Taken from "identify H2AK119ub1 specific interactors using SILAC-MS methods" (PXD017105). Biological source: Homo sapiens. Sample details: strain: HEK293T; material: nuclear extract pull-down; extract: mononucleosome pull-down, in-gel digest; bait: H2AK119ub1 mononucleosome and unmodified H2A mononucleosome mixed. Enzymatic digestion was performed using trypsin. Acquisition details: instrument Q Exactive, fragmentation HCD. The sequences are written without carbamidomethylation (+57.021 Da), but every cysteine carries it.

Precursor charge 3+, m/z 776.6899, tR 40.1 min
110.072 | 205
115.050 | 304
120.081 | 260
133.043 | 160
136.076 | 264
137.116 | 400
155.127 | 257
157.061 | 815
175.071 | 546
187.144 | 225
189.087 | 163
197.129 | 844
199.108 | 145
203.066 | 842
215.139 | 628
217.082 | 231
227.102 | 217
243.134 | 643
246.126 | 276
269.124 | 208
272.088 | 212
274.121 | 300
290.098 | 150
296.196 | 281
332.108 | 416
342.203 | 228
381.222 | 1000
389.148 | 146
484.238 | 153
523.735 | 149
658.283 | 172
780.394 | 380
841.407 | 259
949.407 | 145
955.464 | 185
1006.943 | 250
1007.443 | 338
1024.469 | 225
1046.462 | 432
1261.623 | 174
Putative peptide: SDSEDICLFTK(+8.01)DEPNSTPEK(+8.01)
Confidence: probable, 90%
Mods: a heavy SILAC label on K11 and a heavy SILAC label on K20; Precursor error: +1.4 ppm; Cleavages seen: 9 of 19; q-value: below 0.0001; Source protein: Ribosomal L1 domain-containing protein 1 (RSL1D1, O76021); Residues: 90-109; Protein's organism: Homo sapiens; Observed mass: 2327.048 Da
Ions assigned: y3 (381.222) | b2 (203.066) | a2 (175.071) | DSE internal (332.108) | y1-H2O (137.116) | y7 (780.394) | y9-NH3 (1007.443) | imm(F) (120.081) | y14++ (841.407) | y1 (155.127) | y9 (1024.469) | b3-H2O (272.088) | y16++ (955.464) | y11 (1261.623) | imm(C(cam)) (133.043) | b3 (290.098) | DIC internal (389.148)